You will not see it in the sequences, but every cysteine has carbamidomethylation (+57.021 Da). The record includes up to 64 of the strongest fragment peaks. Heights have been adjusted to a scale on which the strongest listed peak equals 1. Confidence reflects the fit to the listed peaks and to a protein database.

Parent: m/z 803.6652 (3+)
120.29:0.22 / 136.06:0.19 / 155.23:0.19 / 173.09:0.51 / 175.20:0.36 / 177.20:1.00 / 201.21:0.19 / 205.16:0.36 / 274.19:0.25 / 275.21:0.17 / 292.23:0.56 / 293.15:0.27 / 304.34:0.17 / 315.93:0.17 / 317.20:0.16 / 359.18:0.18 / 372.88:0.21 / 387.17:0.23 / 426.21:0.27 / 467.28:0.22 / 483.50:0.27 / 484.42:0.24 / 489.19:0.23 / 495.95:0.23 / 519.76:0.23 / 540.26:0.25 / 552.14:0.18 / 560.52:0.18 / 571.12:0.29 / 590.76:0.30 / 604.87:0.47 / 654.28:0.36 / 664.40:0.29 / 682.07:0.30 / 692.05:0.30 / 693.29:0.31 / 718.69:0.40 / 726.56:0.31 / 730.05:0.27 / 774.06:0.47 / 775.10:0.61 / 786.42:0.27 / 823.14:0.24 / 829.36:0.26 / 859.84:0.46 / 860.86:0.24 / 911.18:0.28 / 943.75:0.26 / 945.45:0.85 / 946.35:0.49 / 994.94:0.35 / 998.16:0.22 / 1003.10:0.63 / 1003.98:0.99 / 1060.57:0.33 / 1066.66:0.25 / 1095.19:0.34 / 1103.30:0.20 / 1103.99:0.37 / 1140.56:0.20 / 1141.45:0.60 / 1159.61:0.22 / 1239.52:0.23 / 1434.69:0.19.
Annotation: immonium F = 120.29; y(1) = 175.20; a(2) = 177.20; b(2) = 205.16; b(3)-18 = 274.19; b(3) = 292.23; b(4)-18 = 387.17; y(3) = 426.21; y(4) = 483.50; y(5) = 540.26; a(7) = 664.40; y(13)^2 = 774.06; y(7) = 829.36; y(17)^2 = 945.45; y(18)^2 = 1003.10; y(20)^2 = 1103.30; y(10)-18 = 1140.56
Top hit: GFSLDATGLNCDDVDECGGNHR
Conf.: almost certain
Mods: only the fixed ones; Formula: C95H145N31O39S2; Backbone bonds with an ion: 10 of 21; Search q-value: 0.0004; Observed mass: 2407.974 Da; Order not fixed by the main ion series: G1-F2, A6-L9, N10-D15, E16-C17, N20-H21

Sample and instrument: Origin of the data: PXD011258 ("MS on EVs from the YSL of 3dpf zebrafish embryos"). Species sampled: Danio rerio. The protease here was trypsin. Mass spectrometer LTQ Orbitrap, fragmentation HCD. Expect fragment mass errors of up to 0.5 m/z.